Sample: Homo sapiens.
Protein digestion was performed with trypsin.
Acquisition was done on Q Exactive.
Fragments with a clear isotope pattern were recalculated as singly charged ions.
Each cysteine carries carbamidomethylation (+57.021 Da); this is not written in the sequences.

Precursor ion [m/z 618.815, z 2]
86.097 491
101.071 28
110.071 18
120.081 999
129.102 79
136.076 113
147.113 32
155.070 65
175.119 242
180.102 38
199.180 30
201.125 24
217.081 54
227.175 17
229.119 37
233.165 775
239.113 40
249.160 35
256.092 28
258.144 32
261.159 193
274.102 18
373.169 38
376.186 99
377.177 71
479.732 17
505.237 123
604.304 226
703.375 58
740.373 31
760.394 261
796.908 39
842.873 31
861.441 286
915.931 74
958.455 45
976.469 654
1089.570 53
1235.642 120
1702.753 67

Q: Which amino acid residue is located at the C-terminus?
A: Arginine, R.

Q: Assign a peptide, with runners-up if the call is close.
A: FLDTGVVQSDR - firm, 99%

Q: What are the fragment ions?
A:
m/z 86.097: imm. L/I
m/z 101.071: imm. Q
m/z 120.081: imm. F
m/z 175.119: y1
m/z 201.125: internal LD-28
m/z 217.081: internal DT
m/z 229.119: internal LD
m/z 233.165: a2
m/z 256.092: internal DTG-18
m/z 258.144: internal TGV
m/z 261.159: b2
m/z 274.102: internal DTG
m/z 373.169: internal DTGV
m/z 376.186: b3
m/z 377.177: y3
m/z 479.732: y9-18^2
m/z 505.237: y4
m/z 604.304: y5
m/z 703.375: y6
m/z 760.394: y7
m/z 861.441: y8
m/z 958.455: y9-18
m/z 976.469: y9

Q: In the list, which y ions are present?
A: y1, y3, y4, y5, y6, y7, y8 and y9.

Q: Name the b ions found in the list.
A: b2 and b3.

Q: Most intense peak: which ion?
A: Ion imm. F is the peak at m/z 120.081: the immonium ion of phenylalanine.